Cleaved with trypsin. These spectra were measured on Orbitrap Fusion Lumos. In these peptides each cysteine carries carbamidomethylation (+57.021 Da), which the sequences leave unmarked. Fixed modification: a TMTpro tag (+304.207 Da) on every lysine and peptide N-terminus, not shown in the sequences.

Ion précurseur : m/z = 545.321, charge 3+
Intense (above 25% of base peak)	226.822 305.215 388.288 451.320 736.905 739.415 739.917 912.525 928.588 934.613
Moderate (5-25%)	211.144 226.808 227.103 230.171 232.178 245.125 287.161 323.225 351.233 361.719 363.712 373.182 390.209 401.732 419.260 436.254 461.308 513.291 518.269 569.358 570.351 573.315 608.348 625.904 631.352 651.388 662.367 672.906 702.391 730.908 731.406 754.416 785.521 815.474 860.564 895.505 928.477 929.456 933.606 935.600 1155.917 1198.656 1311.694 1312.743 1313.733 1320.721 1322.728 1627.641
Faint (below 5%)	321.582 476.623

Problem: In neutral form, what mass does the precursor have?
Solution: 1632.941 Da [(m/z − 1.00728) × 3].

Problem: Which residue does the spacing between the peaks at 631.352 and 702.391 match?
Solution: The spacing comes out at 71.039. That corresponds to alanine (A), residue mass 71.037.

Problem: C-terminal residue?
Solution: That is arginine (R).

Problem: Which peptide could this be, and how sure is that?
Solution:
1) NFRPLALQGASR (prob. 99%)

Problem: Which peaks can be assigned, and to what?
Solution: {"y9": 912.525, "whole tag": 305.215, "y7": 702.391, "b9(2+)": 651.388, "b3(2+)": 361.719, "b1": 419.260, "y5": 518.269, "y11-17": 1198.656, "y4": 390.209, "y2-17": 245.125, "b4-17(2+)": 401.732, "y8": 815.474, "y9-17": 895.505, "y11(2+)": 608.348, "y6": 631.352, "y4-17": 373.182}

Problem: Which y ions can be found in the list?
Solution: y4, y5, y6, y7, y8, y9 and y11.

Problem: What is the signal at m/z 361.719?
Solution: m/z 361.719 is labelled b3(2+), which refers to the first 3 residues (NFR), charge 2+.

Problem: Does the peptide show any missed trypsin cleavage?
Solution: Zero.

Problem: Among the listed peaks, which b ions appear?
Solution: b1, b3 and b9.